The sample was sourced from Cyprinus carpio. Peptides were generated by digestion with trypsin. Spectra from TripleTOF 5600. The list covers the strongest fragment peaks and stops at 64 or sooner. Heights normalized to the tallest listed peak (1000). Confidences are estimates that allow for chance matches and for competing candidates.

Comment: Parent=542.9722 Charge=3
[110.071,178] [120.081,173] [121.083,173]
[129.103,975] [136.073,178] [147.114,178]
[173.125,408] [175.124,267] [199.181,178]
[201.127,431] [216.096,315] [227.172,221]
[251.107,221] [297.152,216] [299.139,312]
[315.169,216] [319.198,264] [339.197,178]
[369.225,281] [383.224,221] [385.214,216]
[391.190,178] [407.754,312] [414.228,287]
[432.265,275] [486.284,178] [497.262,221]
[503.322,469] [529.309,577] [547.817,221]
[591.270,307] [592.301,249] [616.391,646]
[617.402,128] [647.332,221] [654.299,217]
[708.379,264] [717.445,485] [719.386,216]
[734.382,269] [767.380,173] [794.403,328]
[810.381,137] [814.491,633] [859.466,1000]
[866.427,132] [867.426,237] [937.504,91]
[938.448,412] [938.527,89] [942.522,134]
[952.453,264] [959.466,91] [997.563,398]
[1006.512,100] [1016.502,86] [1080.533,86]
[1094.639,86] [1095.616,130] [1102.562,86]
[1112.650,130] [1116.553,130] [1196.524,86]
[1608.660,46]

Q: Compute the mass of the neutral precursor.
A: The m/z less the proton mass (1.00728), all multiplied by 3, is 1625.895 Da.

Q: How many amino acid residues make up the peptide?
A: It contains 17 residues.

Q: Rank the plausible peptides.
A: VTVNTPGGSPTLAITAK (98%)

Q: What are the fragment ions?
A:
- y_1-H2O, 129.103
- y_6, 616.391
- y_8, 814.491
- y_7, 717.445
- y_5, 503.322
- b_2, 201.127
- a_2, 173.125
- y_11-H2O, 997.563
- y_8²⁺, 407.754
- b_4, 414.228
- b_8-H2O, 708.379
- y_3, 319.198
- y_12-H2O²⁺, 547.817
- y_1, 147.114
- y_5-NH3, 486.284
- y_12-NH3, 1095.616
- y_12, 1112.650
- y_12-H2O, 1094.639